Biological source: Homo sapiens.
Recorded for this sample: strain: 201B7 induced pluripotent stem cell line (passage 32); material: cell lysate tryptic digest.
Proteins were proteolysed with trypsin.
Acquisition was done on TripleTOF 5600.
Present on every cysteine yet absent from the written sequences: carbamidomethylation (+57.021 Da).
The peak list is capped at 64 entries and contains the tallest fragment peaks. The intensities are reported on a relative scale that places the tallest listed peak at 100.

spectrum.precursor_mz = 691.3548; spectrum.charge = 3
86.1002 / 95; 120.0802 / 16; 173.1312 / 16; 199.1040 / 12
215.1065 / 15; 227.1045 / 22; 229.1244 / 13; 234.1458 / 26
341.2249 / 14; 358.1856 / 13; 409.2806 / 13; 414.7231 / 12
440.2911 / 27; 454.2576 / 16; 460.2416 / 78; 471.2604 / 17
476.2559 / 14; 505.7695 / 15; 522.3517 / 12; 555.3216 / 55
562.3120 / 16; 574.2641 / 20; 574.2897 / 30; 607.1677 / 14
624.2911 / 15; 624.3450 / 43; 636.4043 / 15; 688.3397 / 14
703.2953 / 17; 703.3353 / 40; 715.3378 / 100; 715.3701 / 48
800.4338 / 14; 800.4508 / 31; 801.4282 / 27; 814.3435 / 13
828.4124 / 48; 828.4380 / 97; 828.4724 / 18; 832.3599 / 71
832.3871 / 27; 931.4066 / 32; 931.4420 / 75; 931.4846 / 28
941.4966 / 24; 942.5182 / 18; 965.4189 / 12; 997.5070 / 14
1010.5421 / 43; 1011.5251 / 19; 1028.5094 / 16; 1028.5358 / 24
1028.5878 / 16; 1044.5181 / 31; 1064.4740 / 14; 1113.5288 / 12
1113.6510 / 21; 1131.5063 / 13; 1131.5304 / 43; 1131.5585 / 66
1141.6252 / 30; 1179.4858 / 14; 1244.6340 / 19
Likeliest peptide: RAIVDCIISIVEENPESK 0.99
Modified residues: only the fixed ones
Elemental formula: C88H150N24O31S
Calculated mass: 2071.0620 Da
Explained intensity: 48%
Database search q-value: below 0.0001
From protein: Coatomer subunit gamma-2 (COPG2, Q9UBF2)
Protein positions: 415-432
Observed mass: 2071.043 Da
Assignments: 227.1045 PE internal, 234.1458 y2, 341.2249 b3, 358.1856 b6++, 414.7231 b7++, 440.2911 b4, 460.2416 y4, 471.2604 b8++, 505.7695 b9-H2O++, 555.3216 b5, 562.3120 b10-H2O++, 574.2897 y5, 703.3353 y6, 814.3435 y7-H2O, 828.4380 b7, 832.3599 y7, 931.4420 y8, 1010.5421 b9-H2O, 1011.5251 b9-NH3, 1028.5358 b9, 1044.5181 y9, 1113.5288 y10-H2O, 1131.5585 y10, 1141.6252 b10, 1244.6340 y11